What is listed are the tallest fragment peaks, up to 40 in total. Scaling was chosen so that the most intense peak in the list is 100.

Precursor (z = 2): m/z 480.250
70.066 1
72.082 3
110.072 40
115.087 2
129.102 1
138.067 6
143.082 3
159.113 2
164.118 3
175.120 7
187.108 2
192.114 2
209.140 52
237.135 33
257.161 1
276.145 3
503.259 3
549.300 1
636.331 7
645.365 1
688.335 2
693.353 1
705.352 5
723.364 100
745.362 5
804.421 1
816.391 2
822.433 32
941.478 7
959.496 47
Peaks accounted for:
72.082  immonium V
110.072  immonium H
159.113  internal VS-CO
175.120  y1
187.108  internal VS
209.140  a2
237.135  b2
257.161  y2-NH3
549.300  y5
636.331  y6
705.352  y7-H2O
723.364  y7
804.421  y8-H2O
822.433  y8
959.496  p
Best candidate: HVSSSTSVR (confidence 0.99)
PTMs: none
Molecular formula: C38H66N14O15
Explained intensity: 89%
Backbone bonds with an ion: 5 of 8
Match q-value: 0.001
Organism: Homo sapiens
Neutral mass: 958.485 Da
Residues whose order the peaks leave open: S5-V8

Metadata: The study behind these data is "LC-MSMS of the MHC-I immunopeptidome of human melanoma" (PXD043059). Material from Homo sapiens was analysed. Conditions of this sample: extract: MHC class I immunoprecipitated peptides. Prep note: protease digestion skipped. Mass spectrometer: orbitrap.